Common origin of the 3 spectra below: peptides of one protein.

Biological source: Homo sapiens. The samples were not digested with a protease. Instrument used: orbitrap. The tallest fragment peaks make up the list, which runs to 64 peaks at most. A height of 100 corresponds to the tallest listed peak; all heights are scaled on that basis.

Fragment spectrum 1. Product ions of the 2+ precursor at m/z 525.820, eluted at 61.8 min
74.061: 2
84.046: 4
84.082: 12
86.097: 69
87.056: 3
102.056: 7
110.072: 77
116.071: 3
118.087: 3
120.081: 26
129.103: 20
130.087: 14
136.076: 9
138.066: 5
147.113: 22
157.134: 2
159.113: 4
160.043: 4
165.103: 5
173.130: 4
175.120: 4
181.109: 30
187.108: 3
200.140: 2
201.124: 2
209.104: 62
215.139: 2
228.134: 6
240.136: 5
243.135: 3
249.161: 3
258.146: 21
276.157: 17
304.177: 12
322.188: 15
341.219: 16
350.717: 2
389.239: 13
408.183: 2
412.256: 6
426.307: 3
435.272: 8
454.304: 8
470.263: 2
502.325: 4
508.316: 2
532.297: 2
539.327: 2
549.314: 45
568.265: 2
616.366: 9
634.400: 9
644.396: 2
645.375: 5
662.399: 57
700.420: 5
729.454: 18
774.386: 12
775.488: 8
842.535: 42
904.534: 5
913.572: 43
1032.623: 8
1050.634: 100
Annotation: immonium E-H2O (84.05) | immonium K-NH3 (84.08) | immonium L/I (86.10) | immonium N (87.06) | immonium E (102.06) | immonium H (110.07) | y1-H2O (129.10) | y1-NH3 (130.09) | y1 (147.11) | a2 (181.11) | LN-CO internal (200.14) | b2 (209.10) | LE-CO internal (215.14) | LN internal (228.13) | LE internal (243.14) | y2-H2O (258.15) | y2 (276.16) | b3-H2O (304.18) | b3 (322.19) | ILN internal (341.22) | y3 (389.24) | AILN internal (412.26) | b4 (435.27) | ILNI internal (454.30) | NILE internal (470.26) | y4 (502.33) | b5 (549.31) | y5 (616.37) | a6 (634.40) | b6-H2O (644.40) | b6-NH3 (645.38) | b6 (662.40) | y6 (729.45) | b7 (775.49) | y7 (842.54) | b8 (904.53) | y8 (913.57) | precursor (1050.63)
Possible identities: {"HAILNILEK": "very high, 99%"}

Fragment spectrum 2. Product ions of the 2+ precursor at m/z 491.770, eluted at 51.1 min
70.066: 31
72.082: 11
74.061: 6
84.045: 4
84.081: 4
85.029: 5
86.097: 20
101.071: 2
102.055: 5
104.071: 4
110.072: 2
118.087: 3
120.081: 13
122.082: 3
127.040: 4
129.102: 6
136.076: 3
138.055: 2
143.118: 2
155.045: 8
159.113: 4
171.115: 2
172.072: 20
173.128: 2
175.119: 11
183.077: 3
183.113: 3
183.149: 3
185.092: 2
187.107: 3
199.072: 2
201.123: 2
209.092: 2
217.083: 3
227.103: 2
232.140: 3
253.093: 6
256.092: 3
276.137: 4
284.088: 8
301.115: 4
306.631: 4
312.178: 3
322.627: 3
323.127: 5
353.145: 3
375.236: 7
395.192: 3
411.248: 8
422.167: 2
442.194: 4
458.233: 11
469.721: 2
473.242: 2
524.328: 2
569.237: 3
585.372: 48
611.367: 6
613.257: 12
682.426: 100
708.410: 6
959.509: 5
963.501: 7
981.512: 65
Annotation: immonium P (70.07) | immonium E-H2O (84.05) | immonium L/I (86.10) | immonium E (102.06) | b2-NH3 (155.05) | b2 (172.07) | IS-CO internal (173.13) | y1 (175.12) | IS-H2O internal (183.11) | IS internal (201.12) | EP-H2O internal (209.09) | EP internal (227.10) | b3-NH3 (284.09) | b3 (301.12) | y3 (375.24) | y5 (585.37) | y6 (682.43)
Possible identities: {"GNEPPISLR": "very high, 99%"}

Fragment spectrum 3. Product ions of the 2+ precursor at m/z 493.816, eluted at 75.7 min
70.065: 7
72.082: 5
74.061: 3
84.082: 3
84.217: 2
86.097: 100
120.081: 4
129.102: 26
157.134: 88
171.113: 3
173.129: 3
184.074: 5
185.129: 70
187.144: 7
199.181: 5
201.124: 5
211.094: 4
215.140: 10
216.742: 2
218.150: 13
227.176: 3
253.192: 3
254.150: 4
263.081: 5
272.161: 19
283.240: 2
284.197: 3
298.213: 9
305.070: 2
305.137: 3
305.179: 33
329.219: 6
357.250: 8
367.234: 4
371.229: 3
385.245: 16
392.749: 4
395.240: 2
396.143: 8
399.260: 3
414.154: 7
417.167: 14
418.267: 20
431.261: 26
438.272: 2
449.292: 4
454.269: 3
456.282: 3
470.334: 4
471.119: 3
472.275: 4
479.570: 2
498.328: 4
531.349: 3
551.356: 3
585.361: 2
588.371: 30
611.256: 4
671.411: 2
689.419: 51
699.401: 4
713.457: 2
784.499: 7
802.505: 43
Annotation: immonium T (74.06) | immonium K-NH3 (84.08) | immonium L/I (86.10) | a2 (157.13) | GI internal (171.11) | b2 (185.13) | LT-CO internal (187.14) | LL-CO internal (199.18) | y2-NH3 (201.12) | LT internal (215.14) | y2 (218.15) | LL internal (227.18) | LTG-H2O internal (254.15) | LTG internal (272.16) | GII internal (284.20) | b3 (298.21) | y3 (305.18) | ISK internal (329.22) | GIIS internal (371.23) | LLTG internal (385.25) | y8-H2O++ (392.75) | b4 (399.26) | y4 (418.27) | b5-H2O (438.27) | b9++ (449.29) | b5 (456.28) | y5 (531.35) | b6-H2O (551.36) | y6 (588.37) | y7-H2O (671.41) | y7 (689.42) | y8-H2O (784.50) | y8 (802.51)
Possible identities: {"ALLTGIISKA": "very high, 99%"}

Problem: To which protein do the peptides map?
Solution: Nuclear pore complex protein Nup205 (NUP205, Q92621).